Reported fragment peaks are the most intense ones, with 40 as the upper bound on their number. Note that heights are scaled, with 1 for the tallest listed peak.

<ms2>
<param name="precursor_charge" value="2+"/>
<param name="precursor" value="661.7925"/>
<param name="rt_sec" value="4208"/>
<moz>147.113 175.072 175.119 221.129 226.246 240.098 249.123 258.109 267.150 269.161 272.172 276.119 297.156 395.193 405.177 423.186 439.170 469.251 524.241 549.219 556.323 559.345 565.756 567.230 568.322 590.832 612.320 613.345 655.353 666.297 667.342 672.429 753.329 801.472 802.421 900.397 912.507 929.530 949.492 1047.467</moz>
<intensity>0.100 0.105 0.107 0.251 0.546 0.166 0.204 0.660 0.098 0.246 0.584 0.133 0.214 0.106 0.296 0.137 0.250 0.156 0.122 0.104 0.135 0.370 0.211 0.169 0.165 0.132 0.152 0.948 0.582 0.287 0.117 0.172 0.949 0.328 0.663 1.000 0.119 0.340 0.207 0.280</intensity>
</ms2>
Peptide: SSTFFSVQS(ph)PR
Match probability: 99%
Modified residues: phosphorylation on S9; Formula: C55H84N15O21P; Calculated mass: 1321.5704 Da; Error: +0.0 ppm; Bonds covered: 9 of 10; Neutral mass: 1321.570 Da; Termini: one end was not made by the enzyme
Annotation:
175.072 → b2
175.119 → y1
221.129 → int. TF-CO
249.123 → int. TF
258.109 → b3-H2O
272.172 → y2
276.119 → b3
395.193 → a4
405.177 → b4-H2O
423.186 → b4
439.170 → y3
469.251 → y4-H3PO4
524.241 → y8++
549.219 → y4-H2O
565.756 → y9-H2O++
567.230 → y4
568.322 → y5-H3PO4
655.353 → y6-H3PO4
666.297 → y5
753.329 → y6
802.421 → y7-H3PO4
900.397 → y7
949.492 → y8-H3PO4
1047.467 → y8

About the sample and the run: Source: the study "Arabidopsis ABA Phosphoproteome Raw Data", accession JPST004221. Organism(s): Arabidopsis thaliana. Experimental condition: strain: Col-0; genotype: wild type; material: root; treatment: abscisic acid (ABA); dose: 50 µM; time: 0 min; extract: phosphopeptide enrichment (HAMMOC). The peptides result from digestion with trypsin. MS/MS on Q Exactive, fragmentation by HCD.